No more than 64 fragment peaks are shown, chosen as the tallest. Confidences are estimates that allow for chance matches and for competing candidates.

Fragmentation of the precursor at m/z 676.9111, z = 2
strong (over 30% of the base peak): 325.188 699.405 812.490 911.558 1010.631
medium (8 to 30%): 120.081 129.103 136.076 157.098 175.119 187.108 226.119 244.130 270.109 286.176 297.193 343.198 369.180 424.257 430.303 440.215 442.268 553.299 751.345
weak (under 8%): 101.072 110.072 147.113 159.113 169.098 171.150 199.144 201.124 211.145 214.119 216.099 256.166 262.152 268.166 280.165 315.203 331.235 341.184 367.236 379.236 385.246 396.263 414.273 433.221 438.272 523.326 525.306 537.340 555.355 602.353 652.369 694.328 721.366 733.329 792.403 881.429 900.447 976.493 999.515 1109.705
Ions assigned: y1 +K = 147.113 | y3 +AL = 331.235 | y4 +V = 430.303 | y6 +GD = 602.353 | y7 +P = 699.405 | y8 +I = 812.490 | y9 +V = 911.558 | y10 +V = 1010.631 | y11 +V = 1109.705 | y11(2+) = 555.355 | b2 +GV = 157.098 | b3 +S = 244.130 | b4 +V = 343.198 | b5 +V = 442.268 | b3-18 = 226.119 | b4-18 = 325.188 | b5-18 = 424.257 | b6-18 = 523.326 | a2 = 129.103 | a4 = 315.203 | a5 = 414.273 | int VS-28 = 159.113 | int VS-18 = 169.098 | int VV-28 = 171.150 | int VS = 187.108 | int VV = 199.144 | int IP = 211.145 | int IPG = 268.166 | int PGD = 270.109 | int VSV = 286.176 | int VIPG = 367.236 | int PGDV = 369.180 | int VSVV = 385.246 | int PGDVA = 440.215 | int PGDVAL = 553.299
Peptide call: GVSVVVIPGDVALK
Estimated confidence: 50%
Alternative assignments: GVSVVVLPGDVALK 50%
These differ only by I and L, which have the same mass.
Precursor neutral mass: 1351.808 Da

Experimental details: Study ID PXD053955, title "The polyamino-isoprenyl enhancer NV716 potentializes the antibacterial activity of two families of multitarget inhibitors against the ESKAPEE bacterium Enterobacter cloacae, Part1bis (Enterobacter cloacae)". Material from Enterobacter cloacae was analysed. Recorded for this sample: strain: ATCC 23355; material: cell lysate; extract: streptavidin enrichment of click-labelled proteins. Protease for the digest: trypsin. Run on Q Exactive Plus. Where isotope peaks gave a fragment's charge, it was converted to its singly charged m/z.